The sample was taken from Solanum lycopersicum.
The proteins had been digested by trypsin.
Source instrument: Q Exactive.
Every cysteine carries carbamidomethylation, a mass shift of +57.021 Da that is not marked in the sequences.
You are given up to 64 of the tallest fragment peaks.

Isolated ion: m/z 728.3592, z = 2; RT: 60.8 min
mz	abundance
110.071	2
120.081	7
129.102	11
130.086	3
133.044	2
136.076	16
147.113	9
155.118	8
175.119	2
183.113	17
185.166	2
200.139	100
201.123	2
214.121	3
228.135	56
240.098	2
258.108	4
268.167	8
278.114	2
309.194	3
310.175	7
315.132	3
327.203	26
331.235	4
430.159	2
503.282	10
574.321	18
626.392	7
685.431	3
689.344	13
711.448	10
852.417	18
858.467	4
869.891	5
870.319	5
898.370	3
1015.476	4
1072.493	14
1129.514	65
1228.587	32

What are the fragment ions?
129.102 y1-H2O, 130.086 y1-NH3, 136.076 Y immonium, 147.113 y1, 200.139 a2, 214.121 internal VGG, 228.135 b2, 278.114 internal GGY, 309.194 b3-H2O, 310.175 b3-NH3, 315.132 internal AGDA, 327.203 b3, 331.235 y3, 503.282 y5, 574.321 y6, 689.344 y7, 852.417 y8, 1015.476 y9, 1072.493 y10, 1129.514 y11, 1228.587 y12

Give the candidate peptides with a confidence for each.
NLVGGYYDAGDAIK
Chance of being right: 99%